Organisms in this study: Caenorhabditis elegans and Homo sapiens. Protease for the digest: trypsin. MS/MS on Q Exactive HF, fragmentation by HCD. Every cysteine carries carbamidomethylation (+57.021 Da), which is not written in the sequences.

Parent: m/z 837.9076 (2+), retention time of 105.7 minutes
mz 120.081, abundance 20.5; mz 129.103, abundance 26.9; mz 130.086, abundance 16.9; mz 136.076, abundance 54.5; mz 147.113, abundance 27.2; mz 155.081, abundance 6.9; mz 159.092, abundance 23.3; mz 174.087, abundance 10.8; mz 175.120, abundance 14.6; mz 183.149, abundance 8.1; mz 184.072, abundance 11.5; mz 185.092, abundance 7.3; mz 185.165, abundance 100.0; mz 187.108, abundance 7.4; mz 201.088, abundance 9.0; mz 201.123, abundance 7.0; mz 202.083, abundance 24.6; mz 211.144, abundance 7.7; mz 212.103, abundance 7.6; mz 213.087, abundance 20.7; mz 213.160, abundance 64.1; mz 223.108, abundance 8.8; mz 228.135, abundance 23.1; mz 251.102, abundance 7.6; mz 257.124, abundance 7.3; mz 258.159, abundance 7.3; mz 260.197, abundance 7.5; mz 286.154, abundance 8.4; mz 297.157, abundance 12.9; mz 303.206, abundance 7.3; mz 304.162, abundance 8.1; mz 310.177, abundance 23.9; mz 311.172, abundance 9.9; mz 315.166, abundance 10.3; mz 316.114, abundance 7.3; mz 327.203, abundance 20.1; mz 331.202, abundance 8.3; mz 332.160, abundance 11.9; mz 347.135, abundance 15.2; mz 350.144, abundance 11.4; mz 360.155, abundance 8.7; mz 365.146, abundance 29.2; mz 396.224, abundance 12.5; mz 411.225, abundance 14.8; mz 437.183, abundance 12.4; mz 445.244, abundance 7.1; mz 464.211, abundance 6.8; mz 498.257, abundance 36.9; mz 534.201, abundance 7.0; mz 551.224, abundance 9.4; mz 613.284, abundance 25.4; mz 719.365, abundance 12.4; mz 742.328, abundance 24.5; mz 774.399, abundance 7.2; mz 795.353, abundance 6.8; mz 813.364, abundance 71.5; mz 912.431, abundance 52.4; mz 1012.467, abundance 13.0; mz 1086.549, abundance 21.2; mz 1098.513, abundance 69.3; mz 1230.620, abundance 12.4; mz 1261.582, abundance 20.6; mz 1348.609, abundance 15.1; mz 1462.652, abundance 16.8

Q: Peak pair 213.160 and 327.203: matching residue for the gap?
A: For a gap of 114.043, the match is asparagine (N), with residue mass 114.043.

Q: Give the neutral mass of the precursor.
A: 1673.801 Da; that is (m/z − 1.00728) times 2.

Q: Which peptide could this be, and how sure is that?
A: VLNSYWVAEDSTYK (very high)

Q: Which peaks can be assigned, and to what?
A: {"129.103": "y1-H2O", "130.086": "y1-NH3", "136.076": "Y immonium", "147.113": "y1", "159.092": "W immonium", "174.087": "internal NS-CO", "184.072": "internal NS-H2O", "185.165": "a2", "201.088": "internal AE", "202.083": "internal NS", "213.160": "b2", "223.108": "internal SY-CO", "228.135": "internal LN", "251.102": "internal SY", "258.159": "internal WV-CO", "286.154": "internal WV", "297.157": "internal LNS-H2O", "310.177": "y2", "315.166": "internal LNS", "316.114": "internal AED", "327.203": "b3", "347.135": "internal NSY-H2O", "365.146": "internal NSY", "396.224": "b4-H2O", "411.225": "y3", "437.183": "internal SYW", "498.257": "y4", "551.224": "internal NSYW", "613.284": "y5", "742.328": "y6", "795.353": "y7-H2O", "813.364": "y7", "912.431": "y8", "1098.513": "y9", "1261.582": "y10", "1348.609": "y11", "1462.652": "y12"}

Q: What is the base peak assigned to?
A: It is a2 at m/z 185.165: the first 2 residues (VL), charge 1+, minus CO.

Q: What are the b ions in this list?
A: b2 and b3.